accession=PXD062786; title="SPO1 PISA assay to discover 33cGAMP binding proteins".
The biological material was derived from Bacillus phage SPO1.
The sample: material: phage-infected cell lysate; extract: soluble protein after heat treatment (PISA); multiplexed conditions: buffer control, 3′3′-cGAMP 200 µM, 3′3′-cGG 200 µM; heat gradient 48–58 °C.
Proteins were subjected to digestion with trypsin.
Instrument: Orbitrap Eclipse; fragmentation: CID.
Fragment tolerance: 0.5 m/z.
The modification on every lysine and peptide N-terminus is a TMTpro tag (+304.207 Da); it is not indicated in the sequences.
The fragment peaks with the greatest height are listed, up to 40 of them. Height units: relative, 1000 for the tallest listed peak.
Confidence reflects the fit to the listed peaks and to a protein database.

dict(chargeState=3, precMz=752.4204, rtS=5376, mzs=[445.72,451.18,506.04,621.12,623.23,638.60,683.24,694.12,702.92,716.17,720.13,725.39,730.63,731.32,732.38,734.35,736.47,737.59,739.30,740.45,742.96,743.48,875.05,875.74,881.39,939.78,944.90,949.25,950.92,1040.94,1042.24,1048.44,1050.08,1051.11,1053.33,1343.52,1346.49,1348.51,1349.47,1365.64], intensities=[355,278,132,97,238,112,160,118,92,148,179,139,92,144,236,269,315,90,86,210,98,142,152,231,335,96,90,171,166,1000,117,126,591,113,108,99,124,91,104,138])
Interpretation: KIEGITDLRDESDR (almost certain, 99%)
Modifications: only the fixed ones
Formula: C83[13C]14H165N23[15N]4O33
Calculated monoisotopic mass: 2254.2414 Da
Precursor mass error: -0.9 ppm
Bonds covered: 5 of 13
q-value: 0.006
Measured neutral mass: 2254.239 Da
Order not fixed by the main ion series: K1-D7, E11-D13
Interpreted peaks:
y4 506.04
y5 +D 621.12
y7^2 +LR 445.72
b7 1365.64
b7^2 683.24
b8^2 +L 740.45
b10^2 +RD 875.74
b13^2 +ESD 1040.94